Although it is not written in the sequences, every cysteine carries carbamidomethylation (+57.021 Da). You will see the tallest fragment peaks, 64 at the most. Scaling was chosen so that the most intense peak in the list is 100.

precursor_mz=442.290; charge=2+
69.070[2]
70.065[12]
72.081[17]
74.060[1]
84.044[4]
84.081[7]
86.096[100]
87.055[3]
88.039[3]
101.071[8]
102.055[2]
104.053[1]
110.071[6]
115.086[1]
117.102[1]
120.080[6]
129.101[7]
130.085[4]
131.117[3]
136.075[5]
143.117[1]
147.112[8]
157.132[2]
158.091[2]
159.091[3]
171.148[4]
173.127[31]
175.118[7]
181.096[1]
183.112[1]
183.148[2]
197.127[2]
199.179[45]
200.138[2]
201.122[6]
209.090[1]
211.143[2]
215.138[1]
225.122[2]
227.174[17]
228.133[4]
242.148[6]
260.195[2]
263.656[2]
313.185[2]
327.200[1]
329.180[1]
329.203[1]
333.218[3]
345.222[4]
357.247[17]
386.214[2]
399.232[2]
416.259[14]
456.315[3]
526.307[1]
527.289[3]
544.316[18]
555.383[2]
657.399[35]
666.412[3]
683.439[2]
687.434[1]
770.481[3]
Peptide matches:
- LIIQAGIR (confidence 0.99)
PTMs: none
Molecular formula: C40H74N12O10
Matched intensity: 58%
Species: Sparus aurata
Measured neutral mass: 882.565 Da
Order not shown by the fragments: G6-I7
Matched peaks: y1 +R 175.12 | y3 +GI 345.22 | y4 +A 416.26 | y5 +Q 544.32 | y6 +I 657.40 | y6²⁺ 329.20 | y7 +I 770.48 | b2 +LI 227.17 | y1-NH3 158.09 | y4-NH3 399.23 | y5-NH3 527.29 | a2 199.18 | int. IQ 242.15 | int. IQA 313.19 | immonium Q-NH3 84.04 | immonium L/I 86.10 | immonium Q 101.07

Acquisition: The sample material stems from Sparus aurata. The sample: material: skin mucus; treatment: hypoxia. Digestion: trypsin. The mass spectrometer was Q Exactive.